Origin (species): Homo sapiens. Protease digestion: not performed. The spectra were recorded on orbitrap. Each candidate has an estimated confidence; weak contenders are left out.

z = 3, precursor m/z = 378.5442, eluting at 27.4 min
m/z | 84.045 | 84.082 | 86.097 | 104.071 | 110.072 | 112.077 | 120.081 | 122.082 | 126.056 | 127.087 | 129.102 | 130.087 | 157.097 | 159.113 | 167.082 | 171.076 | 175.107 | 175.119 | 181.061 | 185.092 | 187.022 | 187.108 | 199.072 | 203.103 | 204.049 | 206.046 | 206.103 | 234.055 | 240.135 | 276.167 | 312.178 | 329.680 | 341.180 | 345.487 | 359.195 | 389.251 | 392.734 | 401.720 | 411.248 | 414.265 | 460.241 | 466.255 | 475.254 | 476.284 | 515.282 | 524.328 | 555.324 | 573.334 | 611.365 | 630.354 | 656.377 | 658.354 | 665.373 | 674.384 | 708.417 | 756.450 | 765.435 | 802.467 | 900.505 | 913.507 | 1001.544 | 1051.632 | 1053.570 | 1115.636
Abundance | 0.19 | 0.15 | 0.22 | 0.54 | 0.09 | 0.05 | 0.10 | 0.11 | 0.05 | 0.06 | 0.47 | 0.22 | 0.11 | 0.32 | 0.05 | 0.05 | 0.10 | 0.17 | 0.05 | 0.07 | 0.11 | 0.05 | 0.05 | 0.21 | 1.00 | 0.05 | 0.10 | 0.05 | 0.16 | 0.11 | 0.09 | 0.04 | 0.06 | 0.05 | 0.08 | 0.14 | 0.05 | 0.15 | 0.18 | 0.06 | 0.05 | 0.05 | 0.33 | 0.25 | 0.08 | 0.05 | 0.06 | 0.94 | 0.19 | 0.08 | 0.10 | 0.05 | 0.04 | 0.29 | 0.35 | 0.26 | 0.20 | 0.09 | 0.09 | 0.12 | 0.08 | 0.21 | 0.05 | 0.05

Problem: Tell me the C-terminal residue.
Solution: Arginine, i.e. R.

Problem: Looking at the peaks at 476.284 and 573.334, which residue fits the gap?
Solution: The spacing comes out at 97.050. That corresponds to proline (P), residue mass 97.053.

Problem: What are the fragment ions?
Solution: E-H2O immonium at 84.05 | K-NH3 immonium at 84.08 | L/I immonium at 86.10 | a2+ at 175.11 | y1+ at 175.12 | b2-H2O+ at 185.09 | b2+ at 203.10 | y2+ at 276.17 | internal TEK-H2O at 341.18 | internal TEK at 359.20 | y3+ at 389.25 | y7-H2O++ at 392.73 | b4+ at 460.24 | y4+ at 476.28 | y5-H2O+ at 555.32 | y5+ at 573.33 | y6-H2O+ at 656.38 | y6+ at 674.38 | y8-H2O+ at 913.51

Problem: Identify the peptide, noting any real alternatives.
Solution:
- TTEKTPSLTR, 0.99